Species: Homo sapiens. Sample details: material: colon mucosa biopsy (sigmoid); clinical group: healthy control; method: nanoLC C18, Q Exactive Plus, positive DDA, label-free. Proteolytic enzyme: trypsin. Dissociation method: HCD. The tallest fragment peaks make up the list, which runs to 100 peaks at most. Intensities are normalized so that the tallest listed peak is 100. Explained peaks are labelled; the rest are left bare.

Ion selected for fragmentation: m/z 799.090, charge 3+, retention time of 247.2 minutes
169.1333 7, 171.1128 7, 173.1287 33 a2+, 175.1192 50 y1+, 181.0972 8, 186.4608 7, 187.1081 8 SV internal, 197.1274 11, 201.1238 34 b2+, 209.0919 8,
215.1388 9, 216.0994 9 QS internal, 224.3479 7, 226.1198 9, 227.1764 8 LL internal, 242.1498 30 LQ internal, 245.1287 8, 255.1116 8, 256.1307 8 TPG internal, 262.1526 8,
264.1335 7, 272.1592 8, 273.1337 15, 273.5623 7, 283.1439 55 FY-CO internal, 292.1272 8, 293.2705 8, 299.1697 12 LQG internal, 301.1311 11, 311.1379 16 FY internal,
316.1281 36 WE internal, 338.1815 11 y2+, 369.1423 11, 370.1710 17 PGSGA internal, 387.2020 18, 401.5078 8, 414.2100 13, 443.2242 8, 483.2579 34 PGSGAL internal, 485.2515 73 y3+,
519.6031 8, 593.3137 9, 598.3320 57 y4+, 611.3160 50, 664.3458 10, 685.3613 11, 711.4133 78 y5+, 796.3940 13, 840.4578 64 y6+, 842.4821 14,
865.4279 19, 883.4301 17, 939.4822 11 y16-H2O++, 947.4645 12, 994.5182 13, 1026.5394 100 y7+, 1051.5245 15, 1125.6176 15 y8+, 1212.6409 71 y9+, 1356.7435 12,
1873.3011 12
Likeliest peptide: VTPGSGALQGQSVSVWELLFYR with an M+1 precursor
Est. probability: 90%
Other contenders: none
PTMs: none
Intensity explained: 66%
Cleavages seen: 10 of 21
From protein: Epiplakin (EPPK1, P58107)
Measured neutral mass: 2394.248 Da (M+1 peak)